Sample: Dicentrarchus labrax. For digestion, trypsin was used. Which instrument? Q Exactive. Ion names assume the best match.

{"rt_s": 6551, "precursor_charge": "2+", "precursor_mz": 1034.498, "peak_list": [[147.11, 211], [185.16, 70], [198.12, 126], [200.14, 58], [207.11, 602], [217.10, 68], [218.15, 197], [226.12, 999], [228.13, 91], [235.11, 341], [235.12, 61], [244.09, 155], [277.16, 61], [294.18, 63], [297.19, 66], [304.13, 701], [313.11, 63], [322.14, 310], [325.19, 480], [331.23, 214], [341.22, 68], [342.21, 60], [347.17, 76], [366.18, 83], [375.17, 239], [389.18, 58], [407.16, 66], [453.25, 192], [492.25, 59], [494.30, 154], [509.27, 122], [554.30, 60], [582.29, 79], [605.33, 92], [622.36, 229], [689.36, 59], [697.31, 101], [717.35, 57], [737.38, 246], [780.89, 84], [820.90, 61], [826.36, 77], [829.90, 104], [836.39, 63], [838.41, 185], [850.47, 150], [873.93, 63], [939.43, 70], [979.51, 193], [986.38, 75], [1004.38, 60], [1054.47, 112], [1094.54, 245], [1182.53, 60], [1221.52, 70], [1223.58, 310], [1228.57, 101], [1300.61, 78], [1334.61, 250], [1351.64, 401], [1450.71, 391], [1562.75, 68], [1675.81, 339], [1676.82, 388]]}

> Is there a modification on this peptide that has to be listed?
No modification to report.

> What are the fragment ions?
147.11,y1+
218.15,y2+
331.23,y3+
494.30,y4+
622.36,y5+
737.38,y6+
850.47,y7+
979.51,y8+
1094.54,y9+
1223.58,y10+
1351.64,y11+
1450.71,y12+
1675.81,y14+
838.41,y14++
873.93,y15++
235.11,b2+
322.14,b3+
717.35,b7+
200.14,y2-H2O+
605.33,y5-NH3+
1334.61,y11-NH3+
780.89,y13-H2O++
829.90,y14-NH3++
217.10,b2-H2O+
304.13,b3-H2O+
375.17,b4-H2O+
207.11,a2+
689.36,a7+
198.12,PQ-CO internal
226.12,PQ internal
228.13,QV internal
244.09,DQ internal
277.16,YL internal
325.19,PQV internal
407.16,DQY internal
453.25,PQVQ internal
582.29,PQVQE internal
697.31,PQVQED internal
1676.82,y14+ M+1

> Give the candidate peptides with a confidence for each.
1) SFSAPQVQEDEIDQYLAK, probability 0.99

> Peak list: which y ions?
y1, y2, y3, y4, y5, y6, y7, y8, y9, y10, y11, y12, y14 and y15.